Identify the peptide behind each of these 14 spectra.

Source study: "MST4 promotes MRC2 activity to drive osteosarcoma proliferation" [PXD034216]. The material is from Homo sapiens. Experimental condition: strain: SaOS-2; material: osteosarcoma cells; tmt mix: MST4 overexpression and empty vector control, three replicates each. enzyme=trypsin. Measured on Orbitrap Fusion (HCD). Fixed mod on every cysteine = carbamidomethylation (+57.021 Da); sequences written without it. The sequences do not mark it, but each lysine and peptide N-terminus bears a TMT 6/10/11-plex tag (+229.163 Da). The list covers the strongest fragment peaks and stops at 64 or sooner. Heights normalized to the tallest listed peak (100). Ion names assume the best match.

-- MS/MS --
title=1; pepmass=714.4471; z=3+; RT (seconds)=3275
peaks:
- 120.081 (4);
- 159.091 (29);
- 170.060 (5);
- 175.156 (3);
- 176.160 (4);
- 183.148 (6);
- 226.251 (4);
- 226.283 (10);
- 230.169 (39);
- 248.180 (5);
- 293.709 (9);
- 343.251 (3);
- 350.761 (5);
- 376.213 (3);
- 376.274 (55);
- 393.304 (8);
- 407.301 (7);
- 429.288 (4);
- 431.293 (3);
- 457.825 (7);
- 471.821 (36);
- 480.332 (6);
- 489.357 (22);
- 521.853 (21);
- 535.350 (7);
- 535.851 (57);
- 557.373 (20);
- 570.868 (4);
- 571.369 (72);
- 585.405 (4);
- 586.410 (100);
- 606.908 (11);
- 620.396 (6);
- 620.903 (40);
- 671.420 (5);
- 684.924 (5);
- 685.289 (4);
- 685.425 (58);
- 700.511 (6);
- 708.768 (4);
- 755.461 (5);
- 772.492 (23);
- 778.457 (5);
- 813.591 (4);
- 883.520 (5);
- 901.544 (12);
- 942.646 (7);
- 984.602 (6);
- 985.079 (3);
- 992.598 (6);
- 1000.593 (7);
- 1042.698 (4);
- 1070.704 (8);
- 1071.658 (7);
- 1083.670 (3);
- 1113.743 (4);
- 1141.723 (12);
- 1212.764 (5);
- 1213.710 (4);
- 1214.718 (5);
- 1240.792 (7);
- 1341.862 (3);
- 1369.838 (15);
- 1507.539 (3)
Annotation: 159.091 is imm W; 230.169 is tag ion; 293.709 is y3++; 343.251 is b1; 350.761 is b2++; 376.274 is y1; 407.301 is b3++; 471.821 is b4++; 489.357 is y2; 535.851 is b5++; 571.369 is b6++; 586.410 is y3; 620.903 is b7++; 685.425 is b8++; 700.511 is b2; 708.768 is precursor-NH3+++; 755.461 is y4-NH3; 772.492 is y4; 778.457 is b9++; 813.591 is b3; 883.520 is b11++; 901.544 is y5; 942.646 is b4; 1000.593 is y6; 1042.698 is a5; 1070.704 is b5; 1113.743 is a6; 1141.723 is b6; 1240.792 is b7; 1369.838 is b8
Top candidate: LKLEQAVEWPLK
Estimated probability: 0.99
Theoretical neutral mass: 2140.3228 Da

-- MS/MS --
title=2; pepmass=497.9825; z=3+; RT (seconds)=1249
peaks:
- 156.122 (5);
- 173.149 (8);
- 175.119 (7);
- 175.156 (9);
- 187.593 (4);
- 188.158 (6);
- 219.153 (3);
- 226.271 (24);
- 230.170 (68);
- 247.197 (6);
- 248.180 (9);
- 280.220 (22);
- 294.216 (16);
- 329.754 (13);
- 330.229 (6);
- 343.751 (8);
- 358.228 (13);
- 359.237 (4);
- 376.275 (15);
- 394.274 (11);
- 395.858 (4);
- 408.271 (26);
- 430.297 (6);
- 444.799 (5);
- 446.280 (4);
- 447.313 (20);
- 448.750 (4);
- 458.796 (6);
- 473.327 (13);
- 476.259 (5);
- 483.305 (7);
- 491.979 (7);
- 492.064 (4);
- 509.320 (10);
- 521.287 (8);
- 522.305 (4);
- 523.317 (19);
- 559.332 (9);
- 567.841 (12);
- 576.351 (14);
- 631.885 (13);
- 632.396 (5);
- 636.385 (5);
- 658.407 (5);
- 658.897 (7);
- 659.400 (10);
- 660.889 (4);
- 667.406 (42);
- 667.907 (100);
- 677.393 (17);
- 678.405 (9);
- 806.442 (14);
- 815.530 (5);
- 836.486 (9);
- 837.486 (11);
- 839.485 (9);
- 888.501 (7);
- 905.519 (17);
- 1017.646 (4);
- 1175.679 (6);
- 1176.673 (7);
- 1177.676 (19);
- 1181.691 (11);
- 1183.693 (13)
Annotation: 230.170 is tag ion; 294.216 is b1++; 343.751 is b2++; 376.275 is y1; 408.271 is b3++; 447.313 is y2; 458.796 is b4++; 491.979 is precursor-H2O+++; 523.317 is b5++; 559.332 is y3-NH3; 576.351 is y3; 677.393 is y4; 806.442 is y5; 815.530 is b3; 905.519 is y6
Top candidate: KVETEAK
Estimated probability: 0.99
Theoretical neutral mass: 1490.9277 Da

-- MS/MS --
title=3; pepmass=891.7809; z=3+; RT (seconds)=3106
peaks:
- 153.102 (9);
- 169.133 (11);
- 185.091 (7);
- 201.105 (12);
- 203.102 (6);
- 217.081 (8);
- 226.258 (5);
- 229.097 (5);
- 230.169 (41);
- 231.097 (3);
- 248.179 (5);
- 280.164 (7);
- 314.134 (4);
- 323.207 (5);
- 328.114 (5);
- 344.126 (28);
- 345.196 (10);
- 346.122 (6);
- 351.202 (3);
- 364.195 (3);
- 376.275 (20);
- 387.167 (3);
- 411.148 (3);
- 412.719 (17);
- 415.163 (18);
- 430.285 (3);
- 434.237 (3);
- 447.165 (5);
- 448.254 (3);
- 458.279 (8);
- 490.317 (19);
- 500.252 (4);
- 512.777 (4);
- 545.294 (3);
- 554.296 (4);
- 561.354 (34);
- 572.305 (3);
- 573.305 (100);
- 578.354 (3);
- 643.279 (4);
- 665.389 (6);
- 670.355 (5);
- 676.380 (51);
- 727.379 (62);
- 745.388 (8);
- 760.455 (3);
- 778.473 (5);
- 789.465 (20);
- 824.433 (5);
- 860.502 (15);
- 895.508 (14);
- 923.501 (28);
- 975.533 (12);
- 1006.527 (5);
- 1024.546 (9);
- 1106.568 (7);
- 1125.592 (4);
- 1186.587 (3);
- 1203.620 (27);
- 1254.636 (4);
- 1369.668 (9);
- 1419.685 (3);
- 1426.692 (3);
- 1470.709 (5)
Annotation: 185.091 is internal TT-H2O; 201.105 is internal PM-CO; 203.102 is internal TT; 217.081 is internal DT; 229.097 is internal PM; 230.169 is tag ion; 231.097 is internal TE; 314.134 is internal DTP; 328.114 is internal TED-H2O; 344.126 is internal PMD; 345.196 is b1; 346.122 is internal TED; 351.202 is internal PGPV; 376.275 is y1; 415.163 is internal PMDA; 430.285 is a2; 458.279 is b2; 490.317 is y2; 561.354 is y3; 573.305 is b3; 670.355 is b4; 676.380 is y4; 727.379 is b5; 789.465 is y5; 824.433 is b6; 860.502 is y6; 895.508 is a7; 923.501 is b7; 975.533 is y7; 1006.527 is b8-H2O; 1024.546 is b8; 1106.568 is y8; 1125.592 is b9; 1186.587 is y9-NH3; 1203.620 is y9; 1254.636 is b10; 1369.668 is b11; 1419.685 is y11; 1470.709 is b12
Top candidate: DLDPGPVTTEDTPMDAIDANK
Estimated probability: 0.99
Theoretical neutral mass: 2672.3257 Da

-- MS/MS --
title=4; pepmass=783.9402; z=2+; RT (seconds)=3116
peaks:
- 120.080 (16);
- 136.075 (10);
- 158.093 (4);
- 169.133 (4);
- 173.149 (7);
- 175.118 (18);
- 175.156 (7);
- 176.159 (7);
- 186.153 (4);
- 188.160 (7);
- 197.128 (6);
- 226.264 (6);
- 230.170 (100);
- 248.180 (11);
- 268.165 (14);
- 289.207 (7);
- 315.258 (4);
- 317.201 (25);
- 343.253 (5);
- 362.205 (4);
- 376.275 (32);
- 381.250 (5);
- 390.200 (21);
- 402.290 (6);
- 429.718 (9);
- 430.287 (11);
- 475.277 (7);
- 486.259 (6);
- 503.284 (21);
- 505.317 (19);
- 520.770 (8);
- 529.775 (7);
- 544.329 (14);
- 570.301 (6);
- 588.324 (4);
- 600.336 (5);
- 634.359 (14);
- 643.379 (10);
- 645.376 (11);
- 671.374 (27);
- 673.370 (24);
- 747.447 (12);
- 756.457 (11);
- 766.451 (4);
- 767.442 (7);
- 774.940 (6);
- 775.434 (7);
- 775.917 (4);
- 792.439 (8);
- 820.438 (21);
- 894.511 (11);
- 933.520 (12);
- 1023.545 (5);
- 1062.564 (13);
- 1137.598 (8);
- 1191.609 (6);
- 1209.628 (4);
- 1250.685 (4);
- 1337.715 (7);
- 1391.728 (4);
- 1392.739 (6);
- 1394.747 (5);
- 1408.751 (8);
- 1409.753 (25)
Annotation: 120.080 is imm F; 230.170 is tag ion; 289.207 is a1; 317.201 is b1; 376.275 is y1; 390.200 is internal EFL; 402.290 is a2; 430.287 is b2; 505.317 is y2; 544.329 is b3; 634.359 is y3; 645.376 is a4; 673.370 is b4; 747.447 is y4; 774.940 is precursor-H2O++; 775.434 is precursor-NH3++; 792.439 is a5; 820.438 is b5; 894.511 is y5; 933.520 is b6; 1023.545 is y6; 1062.564 is b7; 1137.598 is y7; 1191.609 is b8; 1250.685 is y8
Top candidate: SLNEFLEEK
Estimated probability: 0.99
Theoretical neutral mass: 1565.8707 Da

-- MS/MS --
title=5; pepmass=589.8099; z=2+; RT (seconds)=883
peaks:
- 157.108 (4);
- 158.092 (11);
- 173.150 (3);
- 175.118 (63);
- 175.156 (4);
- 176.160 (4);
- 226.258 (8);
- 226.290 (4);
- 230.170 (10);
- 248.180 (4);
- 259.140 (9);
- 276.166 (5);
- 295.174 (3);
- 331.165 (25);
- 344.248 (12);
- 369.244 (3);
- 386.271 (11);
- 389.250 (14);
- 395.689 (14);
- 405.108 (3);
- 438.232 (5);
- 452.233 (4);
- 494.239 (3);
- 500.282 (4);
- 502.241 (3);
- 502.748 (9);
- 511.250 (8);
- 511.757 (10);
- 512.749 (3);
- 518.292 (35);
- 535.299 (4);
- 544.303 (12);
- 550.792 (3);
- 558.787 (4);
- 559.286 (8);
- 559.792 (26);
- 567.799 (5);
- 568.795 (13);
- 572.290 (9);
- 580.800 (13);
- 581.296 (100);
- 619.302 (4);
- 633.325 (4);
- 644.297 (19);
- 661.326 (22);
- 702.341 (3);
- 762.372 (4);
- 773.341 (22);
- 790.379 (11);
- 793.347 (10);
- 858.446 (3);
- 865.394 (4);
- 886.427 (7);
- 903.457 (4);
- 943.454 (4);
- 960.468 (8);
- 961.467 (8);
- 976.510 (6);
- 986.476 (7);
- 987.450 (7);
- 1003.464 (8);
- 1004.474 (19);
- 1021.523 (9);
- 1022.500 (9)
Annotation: 157.108 is y1-H2O; 158.092 is y1-NH3; 175.118 is y1; 230.170 is tag ion; 259.140 is y2-NH3; 276.166 is y2; 386.271 is b1; 389.250 is y3; 395.689 is b4++; 405.108 is internal CDE; 452.233 is b5++; 494.239 is b6-NH3++; 500.282 is y4-H2O; 502.748 is b6++; 518.292 is y4; 580.800 is precursor-H2O++; 581.296 is precursor-NH3++; 633.325 is y5; 644.297 is b3-NH3; 661.326 is b3; 762.372 is a4; 773.341 is b4-NH3; 790.379 is b4; 793.347 is y6; 886.427 is b5-NH3; 903.457 is b5; 986.476 is b6-H2O
Top candidate: RCDELTR
Estimated probability: 0.99
Theoretical neutral mass: 1177.6076 Da

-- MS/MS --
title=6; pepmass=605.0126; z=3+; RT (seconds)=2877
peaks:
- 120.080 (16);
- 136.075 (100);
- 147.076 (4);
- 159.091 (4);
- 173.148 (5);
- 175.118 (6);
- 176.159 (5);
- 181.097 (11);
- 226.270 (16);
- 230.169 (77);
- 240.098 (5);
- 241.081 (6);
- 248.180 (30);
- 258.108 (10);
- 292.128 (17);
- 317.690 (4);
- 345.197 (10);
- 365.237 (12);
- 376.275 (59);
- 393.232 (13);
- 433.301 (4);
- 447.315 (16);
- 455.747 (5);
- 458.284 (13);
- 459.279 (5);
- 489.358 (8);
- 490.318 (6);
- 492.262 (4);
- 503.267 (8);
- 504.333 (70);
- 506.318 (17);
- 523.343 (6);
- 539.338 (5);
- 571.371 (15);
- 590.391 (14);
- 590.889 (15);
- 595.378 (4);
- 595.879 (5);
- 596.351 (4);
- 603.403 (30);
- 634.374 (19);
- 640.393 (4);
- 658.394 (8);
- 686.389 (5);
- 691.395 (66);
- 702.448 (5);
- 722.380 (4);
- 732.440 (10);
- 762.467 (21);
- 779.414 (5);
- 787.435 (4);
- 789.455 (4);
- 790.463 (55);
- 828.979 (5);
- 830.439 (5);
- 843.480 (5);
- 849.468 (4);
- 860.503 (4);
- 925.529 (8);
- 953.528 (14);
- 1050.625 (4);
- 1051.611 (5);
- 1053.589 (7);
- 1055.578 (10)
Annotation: 136.075 is imm Y; 230.169 is tag ion; 240.098 is internal QE-H2O; 258.108 is internal QE; 292.128 is internal YQ; 365.237 is a1; 376.275 is y1; 393.232 is b1; 447.315 is y2; 504.333 is y3; 506.318 is b2; 603.403 is y4; 634.374 is b3; 691.395 is b4; 732.440 is y5; 762.467 is a5; 790.463 is b5; 843.480 is y6-NH3; 860.503 is y6; 925.529 is a6; 953.528 is b6
Top candidate: YLQGVYQEVGAK
Estimated probability: 0.99
Theoretical neutral mass: 1812.0187 Da

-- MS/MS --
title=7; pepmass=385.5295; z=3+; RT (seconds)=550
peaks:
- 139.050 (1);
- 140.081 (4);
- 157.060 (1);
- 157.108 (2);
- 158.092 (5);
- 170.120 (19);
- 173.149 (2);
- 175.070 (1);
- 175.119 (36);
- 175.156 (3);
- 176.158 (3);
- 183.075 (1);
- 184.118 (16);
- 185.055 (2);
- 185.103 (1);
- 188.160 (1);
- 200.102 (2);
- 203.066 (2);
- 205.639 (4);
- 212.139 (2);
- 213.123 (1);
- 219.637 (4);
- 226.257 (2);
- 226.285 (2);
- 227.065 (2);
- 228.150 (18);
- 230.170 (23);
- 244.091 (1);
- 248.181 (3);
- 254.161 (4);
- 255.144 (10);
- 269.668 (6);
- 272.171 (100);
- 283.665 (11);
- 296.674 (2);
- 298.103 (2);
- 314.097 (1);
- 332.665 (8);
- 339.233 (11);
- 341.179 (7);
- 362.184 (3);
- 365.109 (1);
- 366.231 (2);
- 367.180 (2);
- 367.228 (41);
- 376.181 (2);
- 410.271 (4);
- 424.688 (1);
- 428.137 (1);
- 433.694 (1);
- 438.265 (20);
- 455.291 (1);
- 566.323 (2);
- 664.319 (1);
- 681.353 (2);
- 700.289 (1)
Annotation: 157.108 is y1-H2O; 158.092 is y1-NH3; 175.070 is internal DS-CO; 175.119 is y1; 184.118 is b1++; 185.055 is internal DS-H2O; 200.102 is internal AQ; 203.066 is internal DS; 219.637 is b2++; 230.170 is tag ion; 244.091 is internal QD; 254.161 is y2-H2O; 255.144 is y2-NH3; 272.171 is y2; 283.665 is b3++; 332.665 is b4-NH3++; 339.233 is a1; 341.179 is b4++; 367.228 is b1; 376.181 is b5-NH3++; 410.271 is a2; 433.694 is b6-NH3++; 438.265 is b2; 566.323 is b3; 664.319 is b4-NH3; 681.353 is b4; 700.289 is y6-NH3
Top candidate: HAQDSDPR
Estimated probability: 0.99
Theoretical neutral mass: 1153.5679 Da

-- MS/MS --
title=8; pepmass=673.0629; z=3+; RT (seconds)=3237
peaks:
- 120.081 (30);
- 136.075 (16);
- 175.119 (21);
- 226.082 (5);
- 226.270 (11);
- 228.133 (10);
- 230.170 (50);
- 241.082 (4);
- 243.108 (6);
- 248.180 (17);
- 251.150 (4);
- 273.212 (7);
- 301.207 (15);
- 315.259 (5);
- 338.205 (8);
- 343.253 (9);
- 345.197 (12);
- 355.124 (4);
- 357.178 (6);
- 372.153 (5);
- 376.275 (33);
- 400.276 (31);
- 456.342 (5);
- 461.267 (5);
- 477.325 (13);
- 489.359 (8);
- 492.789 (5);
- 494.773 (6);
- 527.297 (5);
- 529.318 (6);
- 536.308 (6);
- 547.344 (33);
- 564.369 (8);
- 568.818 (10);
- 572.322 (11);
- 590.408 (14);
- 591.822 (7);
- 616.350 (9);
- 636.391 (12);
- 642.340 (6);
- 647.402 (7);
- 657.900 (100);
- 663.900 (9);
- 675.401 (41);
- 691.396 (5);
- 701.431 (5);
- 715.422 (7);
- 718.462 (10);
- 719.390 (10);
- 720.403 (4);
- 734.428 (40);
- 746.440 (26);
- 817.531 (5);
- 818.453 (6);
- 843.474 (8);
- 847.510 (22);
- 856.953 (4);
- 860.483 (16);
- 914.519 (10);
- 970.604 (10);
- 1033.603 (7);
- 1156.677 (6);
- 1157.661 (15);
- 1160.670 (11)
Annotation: 136.075 is imm Y; 230.170 is tag ion; 315.259 is a1; 343.253 is b1; 357.178 is internal EVQ; 376.275 is y1; 456.342 is b2; 489.359 is y2; 492.789 is b6++; 527.297 is b7-H2O++; 536.308 is b7++; 590.408 is y3; 591.822 is b8-H2O++; 701.431 is y4-NH3; 718.462 is y4; 734.428 is b4; 817.531 is y5; 847.510 is b5; 1033.603 is y7
Top candidate: ILYDLHSEVQTLK
Estimated probability: 0.99
Theoretical neutral mass: 2016.1661 Da

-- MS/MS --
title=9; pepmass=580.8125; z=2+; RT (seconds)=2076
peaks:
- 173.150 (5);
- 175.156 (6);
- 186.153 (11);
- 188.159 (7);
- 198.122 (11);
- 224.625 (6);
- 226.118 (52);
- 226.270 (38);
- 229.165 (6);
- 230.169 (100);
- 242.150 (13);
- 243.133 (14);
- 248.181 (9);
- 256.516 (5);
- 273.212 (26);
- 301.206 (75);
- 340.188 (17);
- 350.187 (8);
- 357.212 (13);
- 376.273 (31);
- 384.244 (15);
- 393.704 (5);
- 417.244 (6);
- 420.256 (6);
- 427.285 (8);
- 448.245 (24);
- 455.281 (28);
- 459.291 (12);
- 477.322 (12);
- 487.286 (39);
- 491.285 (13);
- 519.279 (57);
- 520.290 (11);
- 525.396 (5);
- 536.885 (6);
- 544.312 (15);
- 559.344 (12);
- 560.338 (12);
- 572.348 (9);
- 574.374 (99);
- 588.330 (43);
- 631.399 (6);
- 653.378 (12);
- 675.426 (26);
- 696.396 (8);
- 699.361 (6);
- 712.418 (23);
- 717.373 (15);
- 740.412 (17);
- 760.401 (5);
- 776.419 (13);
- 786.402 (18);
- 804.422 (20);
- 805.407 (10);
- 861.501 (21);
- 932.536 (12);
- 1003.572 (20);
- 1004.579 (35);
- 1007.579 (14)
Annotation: 230.169 is tag ion; 242.150 is y2-H2O; 243.133 is y2-NH3; 273.212 is a1; 301.206 is b1; 340.188 is y3-NH3; 357.212 is y3; 384.244 is b2-CH4SO; 448.245 is b2; 455.281 is b3-CH4SO; 491.285 is a3; 519.279 is b3; 653.378 is b5-CH4SO; 699.361 is b5-H2O; 717.373 is b5; 740.412 is b6-CH4SO; 776.419 is a6; 786.402 is b6-H2O; 804.422 is b6
Top candidate: AM[Oxidation]APTSPQI
Estimated probability: 0.99
Theoretical neutral mass: 1159.6110 Da

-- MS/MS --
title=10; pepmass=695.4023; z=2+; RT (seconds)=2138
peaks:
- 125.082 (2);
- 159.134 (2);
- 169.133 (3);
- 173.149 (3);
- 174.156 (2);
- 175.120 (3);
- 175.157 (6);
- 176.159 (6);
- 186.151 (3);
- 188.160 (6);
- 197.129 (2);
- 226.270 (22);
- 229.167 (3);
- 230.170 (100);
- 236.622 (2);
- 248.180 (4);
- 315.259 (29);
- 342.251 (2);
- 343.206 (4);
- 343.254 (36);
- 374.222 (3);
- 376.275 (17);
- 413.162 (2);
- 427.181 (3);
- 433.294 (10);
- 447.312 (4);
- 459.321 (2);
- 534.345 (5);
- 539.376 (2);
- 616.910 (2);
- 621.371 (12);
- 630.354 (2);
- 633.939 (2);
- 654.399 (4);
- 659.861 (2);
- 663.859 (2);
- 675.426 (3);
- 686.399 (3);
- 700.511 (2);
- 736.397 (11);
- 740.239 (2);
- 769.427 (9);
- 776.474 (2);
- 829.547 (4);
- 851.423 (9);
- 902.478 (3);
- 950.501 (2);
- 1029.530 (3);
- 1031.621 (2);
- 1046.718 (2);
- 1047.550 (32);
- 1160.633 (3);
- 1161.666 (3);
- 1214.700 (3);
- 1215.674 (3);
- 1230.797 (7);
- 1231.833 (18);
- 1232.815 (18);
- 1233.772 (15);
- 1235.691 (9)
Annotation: 230.170 is tag ion; 315.259 is a1; 343.254 is b1; 376.275 is y1; 427.181 is internal PVDD; 433.294 is y2; 534.345 is y3; 539.376 is b3; 621.371 is y4; 654.399 is b4; 686.399 is precursor-H2O++; 736.397 is y5; 769.427 is b5; 851.423 is y6; 950.501 is y7; 1029.530 is y8-H2O; 1047.550 is y8
Top candidate: LPVDDSTGK
Estimated probability: 0.99
Theoretical neutral mass: 1388.7917 Da

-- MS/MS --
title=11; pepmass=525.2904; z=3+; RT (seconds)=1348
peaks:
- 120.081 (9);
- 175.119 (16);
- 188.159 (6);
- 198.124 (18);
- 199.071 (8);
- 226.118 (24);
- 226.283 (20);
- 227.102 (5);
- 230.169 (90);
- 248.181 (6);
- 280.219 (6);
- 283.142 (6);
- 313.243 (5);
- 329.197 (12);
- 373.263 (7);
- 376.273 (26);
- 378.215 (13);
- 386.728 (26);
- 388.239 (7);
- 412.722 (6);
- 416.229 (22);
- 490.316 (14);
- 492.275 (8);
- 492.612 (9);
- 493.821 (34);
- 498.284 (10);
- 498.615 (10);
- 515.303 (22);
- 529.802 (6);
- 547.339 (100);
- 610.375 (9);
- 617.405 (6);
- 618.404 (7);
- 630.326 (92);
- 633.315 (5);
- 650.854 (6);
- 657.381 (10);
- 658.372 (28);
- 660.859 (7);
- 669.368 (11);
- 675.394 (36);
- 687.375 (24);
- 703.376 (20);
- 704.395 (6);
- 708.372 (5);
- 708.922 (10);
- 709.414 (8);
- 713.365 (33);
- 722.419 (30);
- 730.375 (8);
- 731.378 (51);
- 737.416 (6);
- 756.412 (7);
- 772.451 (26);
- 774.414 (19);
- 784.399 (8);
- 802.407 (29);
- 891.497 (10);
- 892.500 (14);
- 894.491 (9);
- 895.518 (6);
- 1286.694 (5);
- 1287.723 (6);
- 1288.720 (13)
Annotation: 198.124 is internal PQ-CO; 226.118 is internal PQ; 230.169 is tag ion; 376.273 is y1; 378.215 is y5-NH3++; 386.728 is y5++; 388.239 is a2; 416.229 is b2; 490.316 is y2; 515.303 is b3; 547.339 is y3; 630.326 is b4; 657.381 is y4-H2O; 658.372 is y4-NH3; 675.394 is y4; 703.376 is a5; 713.365 is b5-H2O; 731.378 is b5; 772.451 is y5; 774.414 is a6; 784.399 is b6-H2O; 802.407 is b6
Top candidate: GEVDTAPQGNK
Estimated probability: 0.99
Theoretical neutral mass: 1572.8513 Da

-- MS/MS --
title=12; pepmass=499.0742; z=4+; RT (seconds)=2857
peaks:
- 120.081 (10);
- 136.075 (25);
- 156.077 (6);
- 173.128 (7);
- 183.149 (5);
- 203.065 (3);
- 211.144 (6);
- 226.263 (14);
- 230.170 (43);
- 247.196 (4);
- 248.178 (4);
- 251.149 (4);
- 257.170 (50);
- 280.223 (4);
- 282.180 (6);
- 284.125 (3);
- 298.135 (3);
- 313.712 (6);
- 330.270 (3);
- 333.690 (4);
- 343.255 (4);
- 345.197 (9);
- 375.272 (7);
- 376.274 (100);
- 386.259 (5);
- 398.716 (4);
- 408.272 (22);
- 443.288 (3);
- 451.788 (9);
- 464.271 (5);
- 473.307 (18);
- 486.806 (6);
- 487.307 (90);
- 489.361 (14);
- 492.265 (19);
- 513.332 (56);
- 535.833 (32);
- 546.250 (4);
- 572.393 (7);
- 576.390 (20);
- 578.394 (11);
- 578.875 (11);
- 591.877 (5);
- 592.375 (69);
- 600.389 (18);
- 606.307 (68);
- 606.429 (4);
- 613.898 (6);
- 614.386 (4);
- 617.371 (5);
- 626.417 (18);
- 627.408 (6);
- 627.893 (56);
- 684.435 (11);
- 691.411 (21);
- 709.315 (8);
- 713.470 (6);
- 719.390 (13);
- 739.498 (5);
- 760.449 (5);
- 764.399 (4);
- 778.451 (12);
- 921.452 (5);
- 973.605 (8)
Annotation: 183.149 is internal PL-CO; 203.065 is internal DS; 211.144 is internal PL; 230.170 is tag ion; 251.149 is internal LH; 257.170 is y2++; 282.180 is internal APL; 313.712 is y3++; 376.274 is y1; 408.272 is b3++; 451.788 is b4++; 487.307 is b5++; 513.332 is y2; 535.833 is b6++; 592.375 is b7++; 626.417 is y3; 627.893 is b8++; 684.435 is b9++; 739.498 is y4; 973.605 is b5
Top candidate: KIDSAPLALLHK
Estimated probability: 0.99
Theoretical neutral mass: 1992.2704 Da

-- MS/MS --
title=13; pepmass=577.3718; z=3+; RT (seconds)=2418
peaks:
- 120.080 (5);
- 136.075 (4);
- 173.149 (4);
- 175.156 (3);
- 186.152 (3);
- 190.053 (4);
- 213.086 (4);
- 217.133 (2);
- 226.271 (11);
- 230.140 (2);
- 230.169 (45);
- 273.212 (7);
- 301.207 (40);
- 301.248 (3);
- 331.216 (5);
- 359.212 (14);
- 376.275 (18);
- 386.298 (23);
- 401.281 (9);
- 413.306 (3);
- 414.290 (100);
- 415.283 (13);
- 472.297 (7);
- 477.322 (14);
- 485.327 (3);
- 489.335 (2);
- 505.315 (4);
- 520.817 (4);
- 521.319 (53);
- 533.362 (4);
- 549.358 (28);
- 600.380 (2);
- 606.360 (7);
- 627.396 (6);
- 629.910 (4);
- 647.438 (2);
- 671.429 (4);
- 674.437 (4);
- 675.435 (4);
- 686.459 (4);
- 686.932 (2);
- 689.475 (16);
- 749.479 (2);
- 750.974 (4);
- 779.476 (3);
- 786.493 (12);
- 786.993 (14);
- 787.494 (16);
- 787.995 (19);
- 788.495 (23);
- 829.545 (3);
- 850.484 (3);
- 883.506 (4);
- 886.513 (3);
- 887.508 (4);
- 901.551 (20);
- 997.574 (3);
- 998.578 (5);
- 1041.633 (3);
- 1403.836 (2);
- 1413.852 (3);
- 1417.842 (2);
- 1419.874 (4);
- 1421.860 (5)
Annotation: 230.169 is tag ion; 331.216 is a1; 359.212 is b1; 376.275 is y1; 415.283 is b3++; 472.297 is b2; 477.322 is y2; 521.319 is b5++; 627.396 is b7++; 629.910 is y7++; 689.475 is y4; 786.493 is y5-H2O; 829.545 is b3; 901.551 is y6; 1041.633 is b5
Top candidate: ELKPDIVTK
Estimated probability: 0.99
Theoretical neutral mass: 1729.0958 Da

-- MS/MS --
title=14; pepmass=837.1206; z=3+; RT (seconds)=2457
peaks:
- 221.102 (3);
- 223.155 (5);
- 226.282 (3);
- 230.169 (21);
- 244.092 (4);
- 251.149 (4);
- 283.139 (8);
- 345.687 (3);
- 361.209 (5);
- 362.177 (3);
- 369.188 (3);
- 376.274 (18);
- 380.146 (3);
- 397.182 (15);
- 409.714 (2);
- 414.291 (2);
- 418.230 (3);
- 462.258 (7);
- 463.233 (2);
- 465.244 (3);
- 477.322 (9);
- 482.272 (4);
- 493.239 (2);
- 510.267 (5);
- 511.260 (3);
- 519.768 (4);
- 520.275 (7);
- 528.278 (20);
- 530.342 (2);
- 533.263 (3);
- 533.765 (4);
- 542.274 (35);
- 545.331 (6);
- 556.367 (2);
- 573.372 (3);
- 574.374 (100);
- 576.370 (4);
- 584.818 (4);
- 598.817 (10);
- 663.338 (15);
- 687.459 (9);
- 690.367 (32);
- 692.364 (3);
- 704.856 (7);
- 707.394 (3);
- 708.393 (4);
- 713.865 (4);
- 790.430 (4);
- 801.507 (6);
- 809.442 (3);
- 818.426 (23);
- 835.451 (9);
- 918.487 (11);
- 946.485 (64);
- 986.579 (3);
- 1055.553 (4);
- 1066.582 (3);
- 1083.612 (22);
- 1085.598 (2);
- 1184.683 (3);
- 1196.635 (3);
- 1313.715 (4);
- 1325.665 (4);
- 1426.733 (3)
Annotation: 223.155 is internal HI-CO; 230.169 is tag ion; 244.092 is internal DQ; 251.149 is internal HI; 283.139 is internal PGQ; 361.209 is b1; 376.274 is y1; 397.182 is internal PGQN; 462.258 is b2; 477.322 is y2; 510.267 is internal PGQNI; 533.765 is b7-NH3++; 542.274 is b7++; 556.367 is y3-H2O; 574.374 is y3; 598.817 is b8++; 663.338 is b9++; 687.459 is y4; 690.367 is b4; 704.856 is b10-H2O++; 713.865 is b10++; 790.430 is a5; 801.507 is y5; 818.426 is b5; 918.487 is a6; 946.485 is b6; 986.579 is y7; 1184.683 is y9; 1196.635 is b8; 1313.715 is y10; 1325.665 is b9
Top candidate: MTLDQQHIETPGQNIPTK
Estimated probability: 0.99
Theoretical neutral mass: 2508.3412 Da